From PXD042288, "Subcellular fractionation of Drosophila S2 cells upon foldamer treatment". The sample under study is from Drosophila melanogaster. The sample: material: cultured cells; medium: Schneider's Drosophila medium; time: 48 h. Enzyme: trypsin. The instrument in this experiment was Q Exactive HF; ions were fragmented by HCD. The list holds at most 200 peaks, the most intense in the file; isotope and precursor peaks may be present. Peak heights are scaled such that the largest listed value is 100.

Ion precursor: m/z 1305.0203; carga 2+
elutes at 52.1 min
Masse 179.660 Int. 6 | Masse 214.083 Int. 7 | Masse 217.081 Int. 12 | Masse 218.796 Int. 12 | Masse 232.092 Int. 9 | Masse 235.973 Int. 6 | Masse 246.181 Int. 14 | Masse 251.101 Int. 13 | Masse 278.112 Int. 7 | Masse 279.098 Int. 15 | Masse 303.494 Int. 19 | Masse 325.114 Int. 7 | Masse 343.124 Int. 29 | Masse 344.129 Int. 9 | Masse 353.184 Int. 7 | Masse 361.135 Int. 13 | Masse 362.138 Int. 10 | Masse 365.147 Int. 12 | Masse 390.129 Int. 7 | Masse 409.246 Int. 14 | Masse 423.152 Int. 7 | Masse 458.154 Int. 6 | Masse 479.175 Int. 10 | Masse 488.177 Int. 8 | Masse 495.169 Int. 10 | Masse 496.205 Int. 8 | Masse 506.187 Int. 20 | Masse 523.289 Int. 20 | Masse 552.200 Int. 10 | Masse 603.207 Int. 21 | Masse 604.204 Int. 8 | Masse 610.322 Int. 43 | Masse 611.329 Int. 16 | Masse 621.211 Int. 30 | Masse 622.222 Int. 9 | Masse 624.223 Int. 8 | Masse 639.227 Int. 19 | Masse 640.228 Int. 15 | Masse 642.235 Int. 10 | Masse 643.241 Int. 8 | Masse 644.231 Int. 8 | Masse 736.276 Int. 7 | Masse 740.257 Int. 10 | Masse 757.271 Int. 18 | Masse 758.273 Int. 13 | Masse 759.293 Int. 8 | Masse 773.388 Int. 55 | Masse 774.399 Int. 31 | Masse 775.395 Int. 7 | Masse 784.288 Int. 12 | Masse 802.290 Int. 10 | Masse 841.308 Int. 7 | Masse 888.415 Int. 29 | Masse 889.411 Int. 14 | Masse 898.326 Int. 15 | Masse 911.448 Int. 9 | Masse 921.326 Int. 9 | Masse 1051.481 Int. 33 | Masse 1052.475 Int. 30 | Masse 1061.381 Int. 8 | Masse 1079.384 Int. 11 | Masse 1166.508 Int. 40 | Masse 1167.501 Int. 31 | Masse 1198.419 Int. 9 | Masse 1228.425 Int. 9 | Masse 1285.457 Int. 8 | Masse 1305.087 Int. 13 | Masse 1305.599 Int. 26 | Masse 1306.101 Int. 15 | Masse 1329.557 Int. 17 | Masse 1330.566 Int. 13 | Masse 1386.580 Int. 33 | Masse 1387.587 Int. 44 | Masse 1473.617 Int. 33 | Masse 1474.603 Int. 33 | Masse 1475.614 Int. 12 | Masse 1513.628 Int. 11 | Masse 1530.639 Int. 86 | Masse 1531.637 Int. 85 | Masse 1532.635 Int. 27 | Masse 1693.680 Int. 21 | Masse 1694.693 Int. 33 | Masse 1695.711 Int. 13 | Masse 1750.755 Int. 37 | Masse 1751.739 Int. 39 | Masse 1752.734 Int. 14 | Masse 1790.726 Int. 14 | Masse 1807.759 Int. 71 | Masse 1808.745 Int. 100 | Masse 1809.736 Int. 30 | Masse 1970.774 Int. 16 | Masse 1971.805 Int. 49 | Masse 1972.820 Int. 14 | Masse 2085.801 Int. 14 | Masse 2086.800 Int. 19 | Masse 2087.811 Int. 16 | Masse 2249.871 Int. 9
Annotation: 246.18 [y2 +VK]; 409.25 [y3 +Y]; 523.29 [y4 +N]; 610.32 [y5 +S]; 773.39 [y6 +Y]; 888.42 [y7 +D]; 1051.48 [y8 +Y]; 1166.51 [y9 +D]; 1329.56 [y10 +Y]; 1386.58 [y11 +G]; 1473.62 [y12 +S]; 1530.64 [y13 +G]; 1693.68 [y14 +Y]; 1750.76 [y15 +G]; 1807.76 [y16 +G]; 1970.77 [y17 +Y]; 2085.80 [y18 +D]; 232.09 [b3 +SGS]; 361.14 [b4 +E]; 639.23 [b6 +YD]; 802.29 [b7 +Y]; 1079.38 [b10 +GGY]; 1513.63 [y13-NH3]; 1790.73 [y16-NH3]; 214.08 [b3-H2O]; 343.12 [b4-H2O]; 506.19 [b5-H2O]; 621.21 [b6-H2O]; 784.29 [b7-H2O]; 841.31 [b8-H2O]; 898.33 [b9-H2O]; 1061.38 [b10-H2O]; 217.08 [int(SE)]; 251.10 [int(YS)]; 278.11 [int(NY)]; 279.10 [int(YD)]; 365.15 [int(YSN)]; 423.15 [int(SGYD)]; 495.17 [int(SEYD)]; 344.13 [b4-H2O isotope]; 611.33 [y5 isotope]; 640.23 [b6 isotope]; 889.41 [y7 isotope]; 1052.48 [y8 isotope]; 1167.50 [y9 isotope]; 1330.57 [y10 isotope]; 1387.59 [y11 isotope]; 1531.64 [y13 isotope]; 1532.64 [y13 2nd isotope]; 1694.69 [y14 isotope]; 1695.71 [y14 2nd isotope]; 2086.80 [y18 isotope]; 2087.81 [y18 2nd isotope]
First choice: SGSEYDYGGYGSGYDYDYSNYVK - confident, 99%
Molecular formula: C117H149N25O44 | Monoisotopic mass: 2608.0190 Da | Mass error: +2.7 ppm | Measured neutral mass: 2608.026 Da | Stretches of unproven order: S1-S3, V22-K23